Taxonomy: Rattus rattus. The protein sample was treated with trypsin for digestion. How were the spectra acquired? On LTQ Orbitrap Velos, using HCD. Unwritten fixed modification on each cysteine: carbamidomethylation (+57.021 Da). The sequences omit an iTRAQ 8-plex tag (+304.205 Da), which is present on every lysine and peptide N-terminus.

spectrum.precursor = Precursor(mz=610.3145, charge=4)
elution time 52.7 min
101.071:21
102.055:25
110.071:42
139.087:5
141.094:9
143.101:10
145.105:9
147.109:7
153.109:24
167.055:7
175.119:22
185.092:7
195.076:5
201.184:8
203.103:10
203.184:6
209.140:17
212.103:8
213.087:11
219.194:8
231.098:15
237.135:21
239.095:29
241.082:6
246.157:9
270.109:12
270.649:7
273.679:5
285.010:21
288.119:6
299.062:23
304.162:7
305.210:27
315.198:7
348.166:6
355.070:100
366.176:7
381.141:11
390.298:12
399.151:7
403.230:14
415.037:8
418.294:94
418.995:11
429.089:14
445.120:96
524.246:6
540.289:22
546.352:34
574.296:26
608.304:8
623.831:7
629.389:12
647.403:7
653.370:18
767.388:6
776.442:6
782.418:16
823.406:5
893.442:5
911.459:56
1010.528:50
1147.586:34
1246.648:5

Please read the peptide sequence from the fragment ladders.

The precursor is at m/z 610.3145, its charge is 4+, and its neutral mass is 2437.229 Da.

Reading from the C-terminal end, the y series starts at water plus a proton (19.018):
y1 175.119: +156.101 = R
y2 304.162: +129.043 = E
y3 403.230: +99.068 = V
y4 540.289: +137.059 = H
y5 653.370: +113.081 = L/I
y6 782.418: +129.048 = E
y7 911.459: +129.041 = E
y8 1010.528: +99.069 = V
y9 1147.586: +137.058 = H
y10 1246.648: +99.062 = V
From the last y ion to the whole peptide (MH+): 1191.59 = an unresolved gap

Starting from a proton (1.007), the b series reads from the N-terminus:
b1 418.294: +417.287 = L/I with the terminal +304.21
b2 546.352: +128.058 = Q
b3 647.403: +101.051 = T
b4 776.442: +129.039 = E

b 776.442 plus y 1246.648 differs from the neutral mass plus two protons by 416.15 = an unresolved gap

These singly charged ions give only part of the sequence: LQTE<gap 416.15>VHVEELHVER. Each L may be isoleucine.

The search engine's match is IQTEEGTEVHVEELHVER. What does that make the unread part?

416.15: EGTE, 416.154 by calculation
The whole peptide comes to 2437.239 Da, against 2437.229 measured.

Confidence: secure, 99%
Peaks accounted for:
101.071  imm(Q)
102.055  imm(E)
110.071  imm(H)
175.119  y1
203.103  internal TE-CO
209.140  internal VH-CO
213.087  internal TE-H2O
231.098  internal TE
237.135  internal VH
270.109  internal EGT-H2O
270.649  y4^2
288.119  internal EGT
304.162  y2
305.210  tag ion
348.166  internal EVH-H2O
366.176  internal EVH
390.298  a1
403.230  y3
418.294  b1
540.289  y4
546.352  b2
574.296  y9^2
623.831  y10^2
629.389  b3-H2O
647.403  b3
653.370  y5
767.388  y13^2
776.442  b4
782.418  y6
893.442  b13^2
911.459  y7
1010.528  y8
1147.586  y9
1246.648  y10